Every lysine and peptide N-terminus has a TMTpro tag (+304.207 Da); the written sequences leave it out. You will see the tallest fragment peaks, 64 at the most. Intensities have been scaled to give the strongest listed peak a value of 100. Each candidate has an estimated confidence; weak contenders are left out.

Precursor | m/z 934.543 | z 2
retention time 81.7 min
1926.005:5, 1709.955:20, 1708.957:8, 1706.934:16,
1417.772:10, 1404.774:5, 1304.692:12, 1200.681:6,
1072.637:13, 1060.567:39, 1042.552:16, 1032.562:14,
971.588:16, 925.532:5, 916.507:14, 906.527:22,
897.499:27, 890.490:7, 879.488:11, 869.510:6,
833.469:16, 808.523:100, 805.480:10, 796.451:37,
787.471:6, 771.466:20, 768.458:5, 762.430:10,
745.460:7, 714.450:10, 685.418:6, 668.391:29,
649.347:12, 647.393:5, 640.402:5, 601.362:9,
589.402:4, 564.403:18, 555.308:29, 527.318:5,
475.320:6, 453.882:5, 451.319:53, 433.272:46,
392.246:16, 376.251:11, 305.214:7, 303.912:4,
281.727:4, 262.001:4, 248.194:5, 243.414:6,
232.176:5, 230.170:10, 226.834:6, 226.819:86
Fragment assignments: 451.32 y1; 564.40 y2; 808.52 y4; 971.59 y5; 1072.64 y6; 392.25 b1; 555.31 b2; 668.39 b3; 796.45 b4; 897.50 b5; 1060.57 b6; 1304.69 b8; 1417.77 b9; 879.49 b5-18; 1042.55 b6-18; 527.32 a2; 640.40 a3; 768.46 a4; 869.51 a5; 1032.56 a6; 925.53 precursor-18^2; 305.21 whole tag
Suggested sequence: SYLQTYPFIK
Posterior probability: 0.99
Chemical formula: C78[13C]14H140N14[15N]4O22 | Theoretical neutral mass: 1867.0741 Da | Intensity explained: 53% | Residues whose order the peaks leave open: P7-F8

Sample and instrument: The proteins were cleaved with trypsin. MS used: Orbitrap Fusion Lumos.